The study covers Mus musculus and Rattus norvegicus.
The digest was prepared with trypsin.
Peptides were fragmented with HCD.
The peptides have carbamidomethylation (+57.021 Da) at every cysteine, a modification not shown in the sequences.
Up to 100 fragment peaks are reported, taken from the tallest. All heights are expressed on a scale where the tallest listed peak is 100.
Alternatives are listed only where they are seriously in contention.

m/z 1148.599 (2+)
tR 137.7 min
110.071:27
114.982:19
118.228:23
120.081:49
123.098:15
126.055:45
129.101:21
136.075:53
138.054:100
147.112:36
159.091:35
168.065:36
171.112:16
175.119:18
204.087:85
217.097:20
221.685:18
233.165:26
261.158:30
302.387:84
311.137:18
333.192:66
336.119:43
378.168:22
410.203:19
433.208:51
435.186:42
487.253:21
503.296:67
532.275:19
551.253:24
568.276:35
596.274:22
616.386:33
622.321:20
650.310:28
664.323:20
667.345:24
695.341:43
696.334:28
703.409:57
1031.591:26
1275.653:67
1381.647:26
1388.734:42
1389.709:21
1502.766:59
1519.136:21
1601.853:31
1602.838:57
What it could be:
1. FLGDYVVNLDESQLSLGIWK, probability 99%
Share of listed intensity explained: 60% | Cleavages seen: 13 of 19 | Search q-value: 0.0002 | Source protein: Intermembrane lipid transfer protein VPS13A (Vps13a, Q5H8C4) | Position in protein: 14-33 | Stretches of unproven order: F1-L2, G3-D4, D10-E11, S12-L14, G17-I18
Ion assignments: 147.11 y1 +K; 333.19 y2 +W; 503.30 y4 +GI; 616.39 y5 +L; 703.41 y6 +S; 1031.59 y9 +SQL; 1275.65 y11 +DE; 1388.73 y12 +L; 1502.77 y13 +N; 1601.85 y14 +V; 261.16 b2 +FL; 433.21 b4 +GD; 596.27 b5 +Y; 695.34 b6 +V; 129.10 y1-H2O; 233.17 a2; 568.28 a5; 667.35 a6; 171.11 internal LG; 336.12 internal GDY; 378.17 internal DYV; 435.19 internal GDYV; 120.08 imm(F); 136.08 imm(Y); 159.09 imm(W); 696.33 b6 M+1; 1602.84 y14 M+1